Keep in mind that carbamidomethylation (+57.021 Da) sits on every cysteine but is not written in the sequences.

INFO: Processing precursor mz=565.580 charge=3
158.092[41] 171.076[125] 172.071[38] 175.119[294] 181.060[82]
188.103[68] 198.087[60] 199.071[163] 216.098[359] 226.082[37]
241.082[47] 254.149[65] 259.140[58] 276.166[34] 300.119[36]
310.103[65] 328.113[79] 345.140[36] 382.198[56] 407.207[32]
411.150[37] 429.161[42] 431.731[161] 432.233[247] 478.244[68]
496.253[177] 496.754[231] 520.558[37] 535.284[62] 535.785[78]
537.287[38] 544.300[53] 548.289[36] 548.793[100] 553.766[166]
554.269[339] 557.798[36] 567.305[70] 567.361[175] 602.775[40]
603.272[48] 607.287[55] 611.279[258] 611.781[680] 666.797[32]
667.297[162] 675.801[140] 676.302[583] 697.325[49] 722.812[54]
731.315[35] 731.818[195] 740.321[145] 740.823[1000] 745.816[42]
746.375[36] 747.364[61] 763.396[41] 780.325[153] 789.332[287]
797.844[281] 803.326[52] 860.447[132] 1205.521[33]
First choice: TNEEDDEVREAMTR [firm]
PTMs: none
Elemental formula: C65H107N21O30S
Monoisotopic mass: 1693.7213 Da
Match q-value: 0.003
Protein: Double-strand break repair protein MRE11 (MRE11, P49959)
Position in protein: 512-525
Peptide ends: one end was not made by the enzyme
Assignments:
b2+	216.098
y1+	175.119
y10++	611.279
y8++	496.253
y9++	553.766
b2-NH3+	199.071
y7++	431.731
y12++	740.321
y11++	675.801
b3-NH3+	328.113
a2+	188.103
y4+	478.244
b2-H2O+	198.087
y2-NH3+	259.140
y6++	382.198
y5+	607.287
y1-NH3+	158.092
b3+	345.140
y12-H2O++	731.315
y2+	276.166
y3+	407.207
y11-H2O++	666.797

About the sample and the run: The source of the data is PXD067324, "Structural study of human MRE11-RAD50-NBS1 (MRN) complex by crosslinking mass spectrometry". The sample derives from Homo sapiens. Sample details: material: purified recombinant MRN complex with ATM and DNA; strain: Expi293F (expression host); treatment: BS3 crosslinking with 80 bp dsDNA, ATP and ATM; extract: in-gel trypsin digest. Peptides were generated by digestion with trypsin. Acquisition was done on Orbitrap Exploris 480. The software merged each recognised isotope cluster into one peak at charge 1.